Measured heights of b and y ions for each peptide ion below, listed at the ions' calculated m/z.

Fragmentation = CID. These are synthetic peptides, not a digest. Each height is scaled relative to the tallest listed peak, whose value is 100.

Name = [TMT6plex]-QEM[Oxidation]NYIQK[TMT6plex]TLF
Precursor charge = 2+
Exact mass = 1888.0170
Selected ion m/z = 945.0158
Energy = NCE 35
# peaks
358.2288 (8%) b1
487.2714 (18%) b2
571.3445 (2%) y7++
634.3068 (3%) b3
701.8837 (2%) y9++
737.4759 (16%) y4
748.3497 (4%) b4
755.4104 (27%) b8++
805.9343 (52%) b9++
862.4763 (100%) b10++
865.5345 (21%) y5
911.4130 (9%) b5
978.6185 (14%) y6
1024.4971 (12%) b6
1141.6819 (8%) y7
1152.5557 (8%) b7
1255.7247 (10%) y8
1402.7601 (8%) y9
1531.8027 (7%) y10
END

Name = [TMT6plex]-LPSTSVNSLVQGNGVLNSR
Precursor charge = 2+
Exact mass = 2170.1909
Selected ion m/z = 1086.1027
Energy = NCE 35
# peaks
343.2543 (21%) b1
376.1939 (4%) y3
440.3070 (2%) b2
472.7491 (3%) y9++
489.2780 (4%) y4
527.3391 (5%) b3
578.8253 (1%) y11++
628.3867 (8%) b4
645.3679 (15%) y6
679.3628 (1%) y13++
715.4188 (7%) b5
728.8970 (2%) y14++
759.4108 (8%) y7
772.4130 (2%) y15++
814.4872 (6%) b6
816.4323 (27%) y8
822.9368 (1%) y16++
866.4528 (4%) y17++
914.9792 (38%) y18++
928.5301 (11%) b7
944.4908 (31%) y9
1015.5621 (9%) b8
1043.5592 (31%) y10
1128.6462 (11%) b9
1156.6433 (9%) y11
1227.7146 (21%) b10
1243.6753 (16%) y12
1355.7732 (14%) b11
1357.7183 (25%) y13
1412.7947 (3%) b12
1456.7866 (14%) y14
1526.8376 (8%) b13
1543.8187 (12%) y15
1583.8590 (2%) b14
1644.8663 (5%) y16
1682.9275 (5%) b15
1731.8984 (3%) y17
1796.0115 (4%) b16
1828.9512 (100%) y18
1910.0544 (2%) b17
1997.0864 (4%) b18
END

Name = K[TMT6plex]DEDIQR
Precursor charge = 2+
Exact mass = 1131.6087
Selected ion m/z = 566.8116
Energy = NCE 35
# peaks
175.1190 (6%) y1
303.1775 (1%) y2
359.1845 (2%) b4++
416.2616 (77%) y3
473.2921 (55%) b2
479.7558 (2%) b6++
531.2885 (18%) y4
602.3347 (12%) b3
660.3311 (53%) y5
717.3616 (100%) b4
830.4457 (16%) b5
958.5043 (15%) b6
END

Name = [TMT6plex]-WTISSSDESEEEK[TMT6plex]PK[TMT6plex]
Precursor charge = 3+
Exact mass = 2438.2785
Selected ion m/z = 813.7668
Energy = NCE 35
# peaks
376.2757 (18%) y1
416.2495 (54%) b1
473.3285 (74%) y2
480.3181 (20%) y4++
517.2972 (16%) b2
544.8394 (17%) y5++
609.3607 (8%) y6++
630.3813 (23%) b3
652.8768 (47%) y7++
717.4133 (81%) b4
830.5864 (9%) y3
861.9435 (23%) y11++
891.4774 (5%) b6
905.4595 (44%) y12++
959.6290 (6%) y4
962.0016 (24%) y13++
983.9860 (100%) b13++
1006.5043 (42%) b7
1012.5255 (51%) y14++
1032.5123 (3%) b14++
1088.6716 (5%) y5
1135.5469 (14%) b8
1222.5789 (4%) b9
1304.7462 (4%) y7
1351.6215 (12%) b10
1433.7888 (4%) y8
1480.6641 (8%) b11
1609.7067 (14%) b12
1722.8798 (2%) y11
1809.9119 (3%) y12
1966.9646 (1%) b13
END

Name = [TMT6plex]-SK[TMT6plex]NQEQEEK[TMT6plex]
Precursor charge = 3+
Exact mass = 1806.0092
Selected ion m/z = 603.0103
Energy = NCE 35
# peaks
317.2022 (4%) b1
337.7337 (7%) b2++
376.2757 (66%) y1
381.7134 (2%) y4++
394.7552 (11%) b3++
446.2347 (9%) y5++
458.7845 (18%) b4++
505.3183 (39%) y2
523.3057 (100%) b5++
567.2855 (16%) y7++
587.3350 (77%) b6++
634.3609 (27%) y3
651.8563 (50%) b7++
674.4601 (4%) b2
716.3776 (43%) b8++
745.9144 (29%) y8++
762.4195 (36%) y4
788.5031 (4%) b3
891.4621 (12%) y5
916.5616 (4%) b4
1019.5207 (5%) y6
1045.6042 (5%) b5
1431.7480 (2%) b8
END

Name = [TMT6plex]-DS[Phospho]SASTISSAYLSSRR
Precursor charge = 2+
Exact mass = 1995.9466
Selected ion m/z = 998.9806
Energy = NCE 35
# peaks
331.2201 (4%) y2
345.1971 (74%) b1
470.2540 (6%) y8++
505.2841 (11%) y4
512.1955 (12%) b2
570.3120 (9%) y10++
599.2275 (1%) b3
618.3682 (8%) y5
620.8359 (8%) y11++
664.3519 (2%) y12++
670.2646 (15%) b4
699.8704 (11%) y13++
743.3864 (37%) y14++
757.2967 (5%) b5
781.4315 (18%) y6
826.8856 (60%) y15++
852.4686 (37%) y7
858.3444 (6%) b6
911.9247 (50%) b15++
939.5007 (35%) y8
971.4284 (27%) b7
1026.5327 (28%) y9
1058.4604 (3%) b8
1139.6167 (8%) y10
1145.4924 (1%) b9
1216.5295 (3%) b10
1240.6644 (13%) y11
1327.6964 (17%) y12
1379.5929 (8%) b11
1398.7335 (11%) y13
1485.7656 (20%) y14
1492.6770 (6%) b12
1579.7090 (1%) b13
1652.7639 (100%) y15
1822.8422 (13%) b15
END

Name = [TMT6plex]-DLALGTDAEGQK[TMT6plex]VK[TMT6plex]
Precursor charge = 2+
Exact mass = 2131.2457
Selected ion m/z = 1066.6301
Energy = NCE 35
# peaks
345.1971 (22%) b1
376.2757 (15%) y1
458.2812 (19%) b2
475.3441 (7%) y2
529.3184 (35%) b3
609.3845 (28%) y7++
642.4024 (28%) b4
666.8980 (3%) y8++
699.4238 (12%) b5
717.4219 (3%) y9++
745.9326 (14%) y10++
800.4716 (9%) b6
802.4746 (9%) y11++
829.4617 (17%) b12++
832.6021 (17%) y3
837.9932 (11%) y12++
878.9959 (23%) b13++
894.5352 (93%) y13++
915.4985 (93%) b7
960.6606 (8%) y4
986.5356 (12%) b8
1017.6821 (57%) y5
1115.5781 (31%) b9
1146.7247 (15%) y6
1172.5996 (6%) b10
1217.7618 (100%) y7
1300.6582 (9%) b11
1332.7887 (15%) y8
1433.8364 (11%) y9
1490.8579 (42%) y10
1603.9419 (17%) y11
1657.9161 (7%) b12
1674.9790 (12%) y12
1756.9845 (13%) b13
1788.0631 (9%) y13
END

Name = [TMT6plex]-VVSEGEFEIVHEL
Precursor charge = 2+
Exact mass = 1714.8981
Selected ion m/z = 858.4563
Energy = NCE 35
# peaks
329.2386 (1%) b1
398.2034 (15%) y3
428.3070 (4%) b2
443.7371 (1%) y7++
497.2718 (4%) y4
515.3391 (1%) b3
610.3559 (11%) y5
644.3817 (3%) b4
701.4031 (2%) b5
728.3877 (44%) b11++
792.9090 (100%) b12++
830.4457 (15%) b6
977.5141 (4%) b7
1072.5310 (2%) y9
1106.5568 (21%) b8
1201.5735 (1%) y10
1219.6407 (25%) b9
1288.6056 (2%) y11
1318.7092 (47%) b10
1387.6740 (3%) y12
END

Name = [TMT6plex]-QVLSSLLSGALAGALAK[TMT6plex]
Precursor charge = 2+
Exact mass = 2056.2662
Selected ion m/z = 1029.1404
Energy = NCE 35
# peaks
358.2288 (21%) b1
376.2757 (33%) y1
447.3128 (28%) y2
457.2972 (37%) b2
560.3969 (24%) y3
570.3813 (40%) b3
631.4340 (15%) y4
657.4133 (26%) b4
688.4555 (62%) y5
700.9374 (2%) y13++
744.4453 (30%) b5
759.4926 (62%) y6
800.9954 (4%) y15++
857.5294 (69%) b6
872.5767 (54%) y7
943.6138 (25%) y8
970.6135 (82%) b7
1000.6353 (75%) y9
1057.6455 (51%) b8
1087.6672 (100%) y10
1114.6670 (15%) b9
1185.7041 (55%) b10
1200.7513 (63%) y11
1298.7881 (43%) b11
1313.8354 (25%) y12
1369.8252 (59%) b12
1400.8674 (33%) y13
1426.8467 (12%) b13
1487.8994 (38%) y14
1497.8838 (21%) b14
1600.9835 (32%) y15
1610.9679 (14%) b15
1682.0050 (22%) b16
1700.0519 (21%) y16
END

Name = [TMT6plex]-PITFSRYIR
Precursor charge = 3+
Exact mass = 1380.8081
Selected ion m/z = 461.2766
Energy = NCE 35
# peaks
175.1190 (34%) y1
288.2030 (7%) y2
304.1874 (2%) y4++
347.7034 (6%) y5++
421.2376 (7%) y6++
440.3070 (62%) b2
451.2664 (45%) y3
466.2818 (24%) b6++
471.7614 (5%) y7++
528.3035 (8%) y8++
541.3547 (56%) b3
547.8134 (43%) b7++
604.3555 (100%) b8++
688.4232 (11%) b4
694.3995 (2%) y5
775.4551 (6%) b5
841.4679 (1%) y6
1094.6196 (2%) b7
END

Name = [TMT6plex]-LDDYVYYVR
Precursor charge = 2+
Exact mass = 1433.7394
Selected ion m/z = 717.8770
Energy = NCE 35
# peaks
274.1874 (1%) y2
343.2543 (13%) b1
437.2507 (3%) y3
458.2812 (31%) b2
573.3082 (96%) b3
600.3140 (6%) y4
699.3824 (8%) y5
736.3715 (11%) b4
835.4399 (29%) b5
862.4457 (100%) y6
977.4727 (34%) y7
998.5032 (32%) b6
1092.4996 (21%) y8
1161.5665 (21%) b7
1260.6350 (18%) b8
END

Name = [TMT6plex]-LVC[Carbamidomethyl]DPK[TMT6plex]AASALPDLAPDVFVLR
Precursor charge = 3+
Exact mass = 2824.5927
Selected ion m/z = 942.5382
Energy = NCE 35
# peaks
343.2543 (5%) b1
387.2714 (1%) y3
442.3227 (5%) b2
458.7662 (7%) y8++
515.3082 (2%) y9++
534.3398 (4%) y4
572.8217 (2%) y10++
586.3491 (8%) b6++
602.3533 (6%) b3
621.8677 (6%) b7++
633.4083 (20%) y5
657.3862 (6%) b8++
677.8901 (4%) y12++
700.9022 (11%) b9++
713.4086 (7%) y13++
717.3802 (52%) b4
736.4208 (34%) b10++
748.4352 (4%) y6
756.9247 (4%) y14++
792.9628 (71%) b11++
814.4330 (3%) b5
841.4892 (7%) b12++
845.4880 (17%) y7
899.0027 (61%) b13++
955.5447 (4%) b14++
991.0633 (16%) b15++
1006.5907 (5%) y17++
1029.6091 (16%) y9
1039.5896 (8%) b16++
1055.1171 (100%) y18++
1097.1031 (25%) b17++
1112.6306 (5%) y19++
1144.6361 (4%) y10
1146.6373 (7%) b18++
1171.6909 (4%) b6
1192.6459 (7%) y20++
1220.1715 (5%) b19++
1241.6888 (53%) y11
1242.7280 (24%) b7
1269.7057 (6%) b20++
1313.7651 (7%) b8
1326.2478 (17%) b21++
1354.7729 (9%) y12
1425.8101 (3%) y13
1471.8344 (2%) b10
1512.8420 (2%) y14
1583.8792 (2%) y15
1584.9183 (5%) b11
1654.9163 (3%) y16
END